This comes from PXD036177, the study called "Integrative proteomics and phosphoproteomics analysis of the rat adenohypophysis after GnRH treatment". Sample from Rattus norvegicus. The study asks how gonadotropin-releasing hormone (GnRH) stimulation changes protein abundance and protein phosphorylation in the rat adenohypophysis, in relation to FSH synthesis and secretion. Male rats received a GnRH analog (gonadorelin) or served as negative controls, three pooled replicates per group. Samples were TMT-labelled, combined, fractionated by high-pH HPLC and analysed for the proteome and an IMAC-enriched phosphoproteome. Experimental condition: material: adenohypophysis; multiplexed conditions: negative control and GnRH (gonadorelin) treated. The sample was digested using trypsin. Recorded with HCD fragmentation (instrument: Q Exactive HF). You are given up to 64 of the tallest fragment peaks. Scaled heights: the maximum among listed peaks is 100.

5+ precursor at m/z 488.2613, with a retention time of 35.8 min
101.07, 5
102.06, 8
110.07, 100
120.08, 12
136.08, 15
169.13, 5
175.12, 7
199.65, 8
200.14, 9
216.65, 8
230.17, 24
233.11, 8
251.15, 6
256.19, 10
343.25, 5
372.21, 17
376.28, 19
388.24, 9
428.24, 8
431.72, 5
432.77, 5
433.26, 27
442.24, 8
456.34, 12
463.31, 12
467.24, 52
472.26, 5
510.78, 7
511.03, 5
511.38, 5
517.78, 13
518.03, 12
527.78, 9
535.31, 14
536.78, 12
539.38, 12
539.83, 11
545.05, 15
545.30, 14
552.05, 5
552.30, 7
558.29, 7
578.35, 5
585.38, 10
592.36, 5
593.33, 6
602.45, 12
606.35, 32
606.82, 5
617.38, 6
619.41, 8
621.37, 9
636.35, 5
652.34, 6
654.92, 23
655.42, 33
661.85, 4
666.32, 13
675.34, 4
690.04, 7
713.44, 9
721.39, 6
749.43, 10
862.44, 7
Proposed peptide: [TMT6plex]-GTFAHLSELHC[Carbamidomethyl]DK[TMT6plex]LHVD - confident, 99%
Elemental formula: C102[13C]8H171N27[15N]2O31S
Calculated monoisotopic mass: 2436.2626 Da
Mass error: +3.1 ppm
Bond coverage: 11 of 16
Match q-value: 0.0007
Order not fixed by the main ion series: G1-T2, L6-S7, C11-K13, V16-D17
Assignments: 110.07 = immonium H, 606.35 = b4, 230.17 = tag ion, 372.21 = b5^2, 535.31 = b3, 536.78 = b8^2, 120.08 = immonium F, 527.78 = b8-18^2, 388.24 = b2, 233.11 = y2, 102.06 = immonium E, 690.04 = b14^3, 558.29 = y7^2, 652.34 = b13^3, 593.33 = b9^2, 472.26 = b7^2, 578.35 = a4